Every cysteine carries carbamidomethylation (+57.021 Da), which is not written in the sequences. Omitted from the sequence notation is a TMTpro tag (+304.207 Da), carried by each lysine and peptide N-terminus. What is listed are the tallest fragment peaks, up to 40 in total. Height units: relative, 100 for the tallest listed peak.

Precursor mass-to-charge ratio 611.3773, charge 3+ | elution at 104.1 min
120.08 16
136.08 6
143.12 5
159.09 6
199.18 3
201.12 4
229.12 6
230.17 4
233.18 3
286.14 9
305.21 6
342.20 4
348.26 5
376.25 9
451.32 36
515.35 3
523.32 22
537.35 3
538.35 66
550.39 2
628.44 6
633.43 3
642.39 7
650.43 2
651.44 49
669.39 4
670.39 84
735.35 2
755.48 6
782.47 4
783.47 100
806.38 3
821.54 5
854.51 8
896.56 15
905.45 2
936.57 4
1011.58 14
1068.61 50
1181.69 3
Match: AFFLLDGILSK
Conf.: 0.99
Modified residues: only the fixed ones | Calculated mass: 1831.1105 Da | Error: -0.2 ppm | Explained intensity: 88% | Protein match: Hepatocyte growth factor receptor (Met, P97523) | Location: 820-830 | Organism: Rattus norvegicus | Observed mass: 1831.110 Da | Order not shown by the fragments: none
Explained peaks: 451.32 = y1, 538.35 = y2, 651.44 = y3, 821.54 = y5, 936.57 = y6, 376.25 = b1, 523.32 = b2, 670.39 = b3, 783.47 = b4, 896.56 = b5, 1011.58 = b6, 1068.61 = b7, 1181.69 = b8, 633.43 = y3-H2O, 348.26 = a1, 642.39 = a3, 755.48 = a4, 201.12 = int LS, 229.12 = int LD, 286.14 = int LDG, 342.20 = int LLD, 120.08 = immonium F, 305.21 = intact tag

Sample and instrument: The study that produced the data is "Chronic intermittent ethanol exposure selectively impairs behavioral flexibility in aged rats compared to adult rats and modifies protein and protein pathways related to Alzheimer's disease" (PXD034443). Origin (species): Rattus norvegicus. For digestion, trypsin was used. The measurements were made on Q Exactive HF.